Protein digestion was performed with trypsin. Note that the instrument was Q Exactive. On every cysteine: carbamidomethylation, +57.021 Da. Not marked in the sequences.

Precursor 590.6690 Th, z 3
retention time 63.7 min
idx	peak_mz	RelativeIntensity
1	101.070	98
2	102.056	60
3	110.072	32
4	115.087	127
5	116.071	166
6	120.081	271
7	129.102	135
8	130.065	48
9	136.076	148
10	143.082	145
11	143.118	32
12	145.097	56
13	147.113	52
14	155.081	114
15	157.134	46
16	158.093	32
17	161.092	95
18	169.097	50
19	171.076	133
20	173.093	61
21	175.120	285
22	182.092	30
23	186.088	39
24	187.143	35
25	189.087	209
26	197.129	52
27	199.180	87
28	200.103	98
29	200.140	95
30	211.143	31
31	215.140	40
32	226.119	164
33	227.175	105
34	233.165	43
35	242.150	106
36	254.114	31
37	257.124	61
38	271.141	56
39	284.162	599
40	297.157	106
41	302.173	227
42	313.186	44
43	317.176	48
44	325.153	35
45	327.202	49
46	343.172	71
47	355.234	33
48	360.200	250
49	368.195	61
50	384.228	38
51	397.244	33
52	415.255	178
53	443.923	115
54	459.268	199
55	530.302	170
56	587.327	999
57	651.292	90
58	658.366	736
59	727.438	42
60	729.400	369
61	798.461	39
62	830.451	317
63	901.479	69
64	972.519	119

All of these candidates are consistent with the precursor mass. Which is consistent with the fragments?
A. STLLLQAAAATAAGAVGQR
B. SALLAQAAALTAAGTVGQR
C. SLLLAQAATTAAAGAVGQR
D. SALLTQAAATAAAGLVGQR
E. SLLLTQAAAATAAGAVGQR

A, which is STLLLQAAAATAAGAVGQR. The b and y ions that match come to 15 for A, 3 for B, 8 for C, 3 for D and 12 for E.

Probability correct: 99%
Fragment assignments: [(175.120, "y(1) +R"), (360.200, "y(3) +GQ"), (459.268, "y(4) +V"), (530.302, "y(5) +A"), (587.327, "y(6) +G"), (658.366, "y(7) +A"), (729.400, "y(8) +A"), (830.451, "y(9) +T"), (901.479, "y(10) +A"), (972.519, "y(11) +A"), (189.087, "b(2) +ST"), (302.173, "b(3) +L"), (415.255, "b(4) +L"), (727.438, "b(7) +LQA"), (798.461, "b(8) +A"), (158.093, "y(1)-NH3"), (343.172, "y(3)-NH3"), (171.076, "b(2)-H2O"), (284.162, "b(3)-H2O"), (397.244, "b(4)-H2O"), (161.092, "a(2)"), (115.087, "int(AA-CO)"), (143.082, "int(AA)"), (145.097, "int(AT-CO)"), (155.081, "int(AT-H2O)"), (173.093, "int(AT)"), (186.088, "int(GQ)"), (187.143, "int(TL-CO)"), (197.129, "int(TL-H2O)"), (199.180, "int(LL-CO)"), (200.103, "int(QA)"), (215.140, "int(TL)"), (227.175, "int(LL)"), (242.150, "int(LQ)"), (271.141, "int(QAA)"), (313.186, "int(LQA)"), (355.234, "int(LLQ)"), (101.070, "imm Q")]